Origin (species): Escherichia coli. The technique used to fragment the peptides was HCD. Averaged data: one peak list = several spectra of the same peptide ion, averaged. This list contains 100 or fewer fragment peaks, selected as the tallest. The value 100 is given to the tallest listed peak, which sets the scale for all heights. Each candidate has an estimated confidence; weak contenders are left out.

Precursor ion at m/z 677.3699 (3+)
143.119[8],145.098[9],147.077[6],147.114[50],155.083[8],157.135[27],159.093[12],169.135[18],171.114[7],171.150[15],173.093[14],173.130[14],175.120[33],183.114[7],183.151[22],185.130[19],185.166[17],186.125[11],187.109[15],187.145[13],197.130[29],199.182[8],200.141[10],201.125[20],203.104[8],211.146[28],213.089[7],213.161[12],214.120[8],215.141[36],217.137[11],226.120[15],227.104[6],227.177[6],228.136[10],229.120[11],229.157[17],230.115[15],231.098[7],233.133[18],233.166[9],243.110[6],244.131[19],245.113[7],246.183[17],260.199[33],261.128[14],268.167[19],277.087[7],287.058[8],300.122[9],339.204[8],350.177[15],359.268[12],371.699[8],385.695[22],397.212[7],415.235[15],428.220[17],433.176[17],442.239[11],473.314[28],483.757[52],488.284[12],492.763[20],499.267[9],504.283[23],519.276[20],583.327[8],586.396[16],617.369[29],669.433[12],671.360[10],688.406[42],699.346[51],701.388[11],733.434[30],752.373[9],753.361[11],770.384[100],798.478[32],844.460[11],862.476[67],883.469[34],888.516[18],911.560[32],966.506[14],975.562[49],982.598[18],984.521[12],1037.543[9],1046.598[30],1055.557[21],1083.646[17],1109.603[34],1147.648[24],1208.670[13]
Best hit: AGNKGAEAALTALEM[+15.9949]INVLK
ID confidence: 99%
Elemental formula: C87H152N24O29S
Explained intensity: 64%
Backbone bonds with an ion: 14 of 19
Species: Escherichia coli
Residues whose order the peaks leave open: A1-N3, K4-A6, E7-A8
Assigned peaks:
int. TA-CO 145.098
y1 147.114
int. TA-H2O 155.083
int. AL-CO 157.135
int. TA 173.093
int. AL 185.130
int. VL-CO 185.166
int. KG 186.125
int. LT-CO 187.145
int. LT-H2O 197.130
int. IN-CO 200.141
int. VL 213.161
int. NV 214.120
int. LT 215.141
int. IN 228.136
int. M[+15.9949]I-CO 233.133
b3 243.110
y2 260.199
int. M[+15.9949]I 261.128
int. EM[+15.9949] 277.087
b8 2+ 350.177
y3 359.268
b9 2+ 385.695
b10 2+ 442.239
y4 473.314
b11-H2O 2+ 483.757
y8 2+ 488.284
b11 2+ 492.763
b6 499.267
b12-H2O 2+ 519.276
y5 586.396
y6-CH4SO 669.433
a8 671.360
b8 699.346
y6 733.434
b9-H2O 752.373
b9-NH3 753.361
b9 770.384
y7-CH4SO 798.478
y7-H2O 844.460
y7 862.476
b10 883.469
y8-CH4SO 911.560
b11-H2O 966.506
y8 975.562
y9-CH4SO 982.598
b11 984.521
b12-H2O 1037.543
y9 1046.598
b12 1055.557
y10-CH4SO 1083.646
y10 1147.648